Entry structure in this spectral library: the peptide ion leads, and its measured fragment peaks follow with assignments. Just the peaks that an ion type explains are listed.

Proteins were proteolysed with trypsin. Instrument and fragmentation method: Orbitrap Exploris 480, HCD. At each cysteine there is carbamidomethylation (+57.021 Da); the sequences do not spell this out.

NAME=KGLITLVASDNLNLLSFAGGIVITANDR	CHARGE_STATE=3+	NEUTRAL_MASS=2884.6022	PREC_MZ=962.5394
m/z	Intensity	annotation
1015.5527	999	y10
788.4266	663	y7
1320.6852	533	y13
726.9267	488	b14++
689.3582	481	y6
1086.5895	459	y11
120.0807	423	immonium F
1112.6351	334	b11
613.3617	330	b12++
1233.6573	325	y12
670.3852	299	b13++
725.4910	290	b7
958.5281	272	y9
576.2736	266	y5
228.1354	221	int(NL)
626.4243	184	b6
175.1190	182	y1
341.2192	172	int(LNL)
215.1394	160	int(IT)
1339.7545	154	b13
796.5330	150	b8
200.1394	139	int(NL-CO)
1434.7802	136	y14 M+1
718.4120	134	b14-NH3++
412.2905	123	b4
1433.7832	121	y14
299.1725	115	int(AGGI)
1452.8350	110	b14
187.1441	108	int(IT-CO)
559.2453	102	y5-NH3
213.1604	99	int(LV)
201.1236	97	int(LS)
817.9862	92	b16-H2O++
475.2264	91	y4
404.1891	86	y3
159.0769	81	int(AS)
343.1598	75	int(DNL)
171.1120	71	int(GL)
END
Confidence: confident

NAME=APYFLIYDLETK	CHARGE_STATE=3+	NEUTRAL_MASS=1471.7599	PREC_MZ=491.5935
m/z	Intensity	annotation
136.0756	999	immonium Y
605.3135	352	y5
768.3764	317	y6
248.1608	300	y2
408.1916	299	int(PYF)
479.2286	209	b4
592.3125	209	b5
261.1237	193	int(PY)
564.3170	189	a5
521.2755	180	int(PYFL)
359.1924	148	y3-H2O
129.1022	144	y1-H2O
332.1608	128	b3
279.0981	127	int(YD)
233.1292	122	int(PY-CO)
451.2332	114	a4
120.0807	114	immonium F
201.1232	111	int(DL-CO)
147.1127	110	y1
229.1186	85	int(DL)
377.2029	79	y3
169.0970	75	b2
358.1620	56	int(DLE)
392.1823	52	int(IYD)
705.3956	51	b6
130.0864	51	y1-NH3
230.1499	48	y2-H2O
141.1023	45	a2
243.1344	43	int(LE)
521.2236	41	int(YDLE)
311.1396	39	int(YF)
677.4030	38	a6
215.1398	33	int(LE-CO)
233.1650	32	int(FL-CO)
587.3034	31	y5-H2O
283.1442	29	int(YF-CO)
344.1814	29	int(LET)
459.2072	27	int(DLET)
881.4572	26	y7
314.1502	26	b3-H2O
251.1031	26	int(YD-CO)
472.2797	24	y4-H2O
213.0879	22	int(ET-H2O)
384.6920	21	y6++
634.3575	21	int(PYFLI)
261.1607	19	int(FL)
304.1653	19	a3
750.3670	19	y6-H2O
231.0977	14	int(ET)
424.2247	14	int(YFL)
END
Confidence: confident

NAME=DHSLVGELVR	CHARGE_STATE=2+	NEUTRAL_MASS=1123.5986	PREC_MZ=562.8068
m/z	Intensity	annotation
872.5194	999	y8
253.0934	904	b2
785.4875	409	y7
672.4036	402	y6
110.0712	388	immonium H
573.3355	374	y5
175.1189	293	y1
225.0985	262	a2
340.1252	215	b3
322.1147	191	b3-H2O
854.5090	107	y8-H2O
553.8010	102	precursor-H2O++
435.1989	101	b4-H2O
235.0830	94	b2-H2O
387.2711	74	y3
505.2933	73	y9++
453.2089	72	b4
201.1233	72	int(SL)
496.2870	62	y9-H2O++
185.1648	53	int(LV-CO)
158.0922	44	y1-NH3
213.1599	41	int(LV)
173.1284	36	int(SL-CO)
552.2785	34	b5
112.0868	32	immonium R-NH3
399.2245	32	int(LVGE)
257.1614	30	y2-NH3
END
Confidence: confident

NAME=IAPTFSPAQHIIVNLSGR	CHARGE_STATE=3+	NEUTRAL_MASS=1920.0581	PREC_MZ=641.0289
m/z	Intensity	annotation
758.4512	999	y7
652.8749	830	y12++
871.5351	595	y8
645.3675	469	y6
696.3907	424	y13++
1008.5936	389	y9
769.9246	384	y14++
171.1128	383	int(PT-CO)
157.1335	375	a2
199.1078	351	int(PT)
110.0712	348	immonium H
820.4492	334	y15++
434.2135	276	int(PAQH)
546.2992	269	y5
1304.7430	239	y12
185.1285	202	b2
504.8011	174	y9++
181.0972	171	int(PT-H2O)
120.0808	167	immonium F
868.9750	154	y16++
297.1556	147	int(PAQ)
579.6528	146	y16+++
235.1081	135	int(FS)
433.2078	133	int(PTFS)
1136.6554	127	y10
328.1658	101	int(PTF-H2O)
811.9447	99	y15-H2O++ M+1
319.1729	88	y3
644.3617	86	y12-NH3++
1207.6908	74	y11
811.4456	74	y15-H2O++
141.1023	72	int(AP-CO)
249.1243	70	int(TF)
175.1190	69	y1
432.2552	67	y4
568.8305	62	y10++
169.0971	62	int(AP)
560.3244	62	y10-H2O++ M+1
559.8261	60	y10-H2O++
687.8826	57	y13-NH3++
761.4149	55	y14-NH3++
221.1288	55	int(TF-CO)
384.1882	55	int(SPAQ)
270.1445	54	int(APT)
346.1767	51	int(PTF)
403.2002	50	int(FSPA)
604.3467	48	y11++
1391.7770	47	y13
660.3823	46	int(PAQHII)
223.1558	42	int(HI-CO)
251.1508	41	int(HI)
760.9225	40	y14-H2O++
1119.6277	39	y10-NH3
232.1408	38	y2
601.2991	37	int(PTFSPA)
END
Confidence: confident